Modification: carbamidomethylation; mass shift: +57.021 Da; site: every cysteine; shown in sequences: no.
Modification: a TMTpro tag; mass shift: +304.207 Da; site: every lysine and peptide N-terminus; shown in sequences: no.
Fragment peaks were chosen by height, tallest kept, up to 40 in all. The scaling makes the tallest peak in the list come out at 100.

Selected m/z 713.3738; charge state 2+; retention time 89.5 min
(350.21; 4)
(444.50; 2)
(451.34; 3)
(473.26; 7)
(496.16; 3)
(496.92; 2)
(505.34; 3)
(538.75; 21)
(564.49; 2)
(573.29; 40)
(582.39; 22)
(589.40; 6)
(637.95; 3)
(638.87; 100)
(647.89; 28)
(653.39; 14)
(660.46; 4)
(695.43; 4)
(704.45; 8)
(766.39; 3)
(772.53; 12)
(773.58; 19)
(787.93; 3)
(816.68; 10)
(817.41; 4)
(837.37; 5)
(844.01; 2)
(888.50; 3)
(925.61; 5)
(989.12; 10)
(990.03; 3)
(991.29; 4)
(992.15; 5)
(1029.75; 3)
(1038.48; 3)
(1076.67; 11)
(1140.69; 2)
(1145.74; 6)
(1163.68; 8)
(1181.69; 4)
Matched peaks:
mz,ion
350.21,y3
653.39,y6
766.39,y7
837.37,y8
589.40,b3
660.46,b4
773.58,b5
888.50,b6
1076.67,b8
1163.68,b9
473.26,b2-NH3
1145.74,b9-H2O
704.45,prec-H2O^2
Putative peptide: NAVAIDGMSML [confident, 99%]
Error: +0.2 ppm
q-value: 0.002
Protein: Dihydroorotate dehydrogenase (quinone) (pyrD, A0A5P2CGL9)
Organism: Streptomyces venezuelae
Neutral mass: 1424.733 Da
Termini: one end was not made by the enzyme
Order not shown by the fragments: N1-V3, G7-M8, M10-L11

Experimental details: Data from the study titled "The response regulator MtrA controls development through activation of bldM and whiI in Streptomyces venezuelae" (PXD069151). The sample comes from Streptomyces venezuelae. Conditions of this sample: strain: NRRL B-65442; material: mycelium from agar colonies; time: 5 days; mixed channels: wild type and mtrA deletion, each on MYM agar and R2YE agar; genome: NZ_CP018074.1. Digestion enzyme: trypsin. Which instrument and fragmentation? Orbitrap Eclipse and CID. The fragment scans are low resolution (about ±0.5 m/z).